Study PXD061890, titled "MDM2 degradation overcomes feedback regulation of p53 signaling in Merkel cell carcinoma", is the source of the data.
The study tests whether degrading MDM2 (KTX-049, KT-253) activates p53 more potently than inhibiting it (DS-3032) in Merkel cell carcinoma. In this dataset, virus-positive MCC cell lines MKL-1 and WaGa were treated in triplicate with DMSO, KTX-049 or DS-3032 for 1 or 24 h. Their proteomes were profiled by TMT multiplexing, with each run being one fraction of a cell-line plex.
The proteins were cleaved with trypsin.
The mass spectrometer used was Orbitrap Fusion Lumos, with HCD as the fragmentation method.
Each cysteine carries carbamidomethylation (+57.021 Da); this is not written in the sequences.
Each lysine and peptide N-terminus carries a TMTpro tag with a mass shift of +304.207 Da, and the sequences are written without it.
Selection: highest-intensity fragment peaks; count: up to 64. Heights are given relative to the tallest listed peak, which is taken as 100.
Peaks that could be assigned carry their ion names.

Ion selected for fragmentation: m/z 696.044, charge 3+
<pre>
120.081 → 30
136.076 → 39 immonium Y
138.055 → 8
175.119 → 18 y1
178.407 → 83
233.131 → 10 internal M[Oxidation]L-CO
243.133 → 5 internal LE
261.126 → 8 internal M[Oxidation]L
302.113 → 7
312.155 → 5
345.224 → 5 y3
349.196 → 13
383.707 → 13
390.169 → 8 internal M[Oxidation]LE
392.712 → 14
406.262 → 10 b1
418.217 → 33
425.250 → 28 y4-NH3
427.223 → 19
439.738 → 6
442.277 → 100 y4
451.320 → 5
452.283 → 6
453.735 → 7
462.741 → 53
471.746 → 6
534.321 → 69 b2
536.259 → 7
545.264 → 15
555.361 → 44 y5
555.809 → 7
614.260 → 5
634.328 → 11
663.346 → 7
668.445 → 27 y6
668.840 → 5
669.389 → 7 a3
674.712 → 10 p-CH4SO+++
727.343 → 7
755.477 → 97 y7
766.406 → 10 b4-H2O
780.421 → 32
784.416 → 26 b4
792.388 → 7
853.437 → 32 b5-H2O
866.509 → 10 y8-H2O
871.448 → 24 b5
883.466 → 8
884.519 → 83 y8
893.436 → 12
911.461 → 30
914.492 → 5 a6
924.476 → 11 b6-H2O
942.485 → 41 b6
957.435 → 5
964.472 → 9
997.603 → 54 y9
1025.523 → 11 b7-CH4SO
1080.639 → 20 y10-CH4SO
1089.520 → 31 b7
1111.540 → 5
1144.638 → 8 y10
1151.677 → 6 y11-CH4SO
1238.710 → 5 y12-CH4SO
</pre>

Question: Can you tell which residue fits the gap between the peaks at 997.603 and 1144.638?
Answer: The step is 147.035; methionine (M) with oxidation has residue mass 147.035 and matches it.

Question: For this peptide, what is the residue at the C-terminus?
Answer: Arginine, i.e. R.

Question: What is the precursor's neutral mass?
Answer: That works out to 2085.110 Da: (m/z − 1.00728) × 3.

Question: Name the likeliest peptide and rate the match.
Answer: TQYSSAM[Oxidation]LESLLPGIR
Confidence in the match: 99%

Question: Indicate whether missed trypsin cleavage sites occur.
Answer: No missed sites.